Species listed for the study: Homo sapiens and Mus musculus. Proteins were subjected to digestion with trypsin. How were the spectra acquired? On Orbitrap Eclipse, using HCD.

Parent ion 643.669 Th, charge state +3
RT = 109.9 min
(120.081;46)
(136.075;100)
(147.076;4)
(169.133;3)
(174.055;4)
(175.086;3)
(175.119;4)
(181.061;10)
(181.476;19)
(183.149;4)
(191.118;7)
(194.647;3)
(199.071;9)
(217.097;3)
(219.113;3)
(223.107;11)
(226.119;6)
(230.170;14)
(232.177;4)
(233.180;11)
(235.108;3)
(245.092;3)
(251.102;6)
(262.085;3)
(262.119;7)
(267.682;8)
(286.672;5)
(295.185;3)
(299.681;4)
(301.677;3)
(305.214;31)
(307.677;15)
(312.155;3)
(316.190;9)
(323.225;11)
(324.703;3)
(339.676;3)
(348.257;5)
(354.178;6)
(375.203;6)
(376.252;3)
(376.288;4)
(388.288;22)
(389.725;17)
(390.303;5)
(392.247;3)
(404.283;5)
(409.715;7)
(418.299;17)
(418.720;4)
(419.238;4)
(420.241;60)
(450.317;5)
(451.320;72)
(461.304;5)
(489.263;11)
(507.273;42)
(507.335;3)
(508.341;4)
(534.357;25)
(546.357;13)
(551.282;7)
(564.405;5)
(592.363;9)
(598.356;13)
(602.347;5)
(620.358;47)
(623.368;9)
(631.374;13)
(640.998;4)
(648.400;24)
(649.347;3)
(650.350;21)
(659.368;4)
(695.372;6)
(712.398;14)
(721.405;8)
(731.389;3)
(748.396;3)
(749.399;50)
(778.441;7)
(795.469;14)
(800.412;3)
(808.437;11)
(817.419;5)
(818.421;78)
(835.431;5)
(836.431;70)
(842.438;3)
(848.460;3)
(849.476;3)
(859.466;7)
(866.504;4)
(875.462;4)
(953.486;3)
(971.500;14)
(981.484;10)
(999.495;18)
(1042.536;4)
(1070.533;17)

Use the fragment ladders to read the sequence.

Neutral mass 1927.985 Da (precursor m/z 643.669, 3+).

y series, reading in from the C-terminus, initial value water plus a proton (19.018):
y1 451.320: +432.302 = K(+304.21)
y2 598.356: +147.036 = M(+15.99)
y3 712.398: +114.042 = N
y4 859.466: +147.068 = F
Interval from the last y ion to the full peptide (MH+): 1069.53 = a stretch of undetermined residues

b ions read from the N-terminal end; the starting point is a proton (1.007):
b1 420.241: +419.234 = possibly D, after taking off the terminal +304.21
b2 507.273: +87.032 = S
b3 620.358: +113.085 = L/I
b4 749.399: +129.041 = E
b5 836.431: +87.032 = S
b6 999.495: +163.064 = Y
b7 1070.533: +71.038 = A

What the steps support is (419.234 Da)SLESYAFNM(ox)K(tmtpro); they leave the rest open. Leu and Ile weigh the same, so both are written L.

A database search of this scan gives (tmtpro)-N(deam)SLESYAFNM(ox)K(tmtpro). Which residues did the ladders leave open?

(tmtpro)-N(deam) accounts for the 419.234 gap (calc. 419.234).
Total: 1927.985 Da calculated, 1927.985 Da from the precursor.

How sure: 99%
Fragment ions: imm. F = 120.081, imm. Y = 136.075, internal-AF-CO = 191.118, internal-AF = 219.113, internal-SY-CO = 223.107, internal-YA = 235.108, internal-SY = 251.102, internal-NM(ox) = 262.085, internal-FN = 262.119, y2-CH4SO 2+ = 267.682, y2 2+ = 299.681, whole tag = 305.214, a1 = 392.247, b1 = 420.241, y1 = 451.320, b2-H2O = 489.263, b2 = 507.273, y2-CH4SO = 534.357, a3 = 592.363, y2 = 598.356, b3-H2O = 602.347, b3 = 620.358, y3-CH4SO = 648.400, y3-NH3 = 695.372, y3 = 712.398, a4 = 721.405, b4-H2O = 731.389, b4 = 749.399, y4-CH4SO = 795.469, a5 = 808.437, b5-H2O = 818.421, b5 = 836.431, y4-NH3 = 842.438, y4 = 859.466, y5-CH4SO = 866.504, a6 = 971.500, b6-H2O = 981.484, b6 = 999.495, a7 = 1042.536, b7 = 1070.533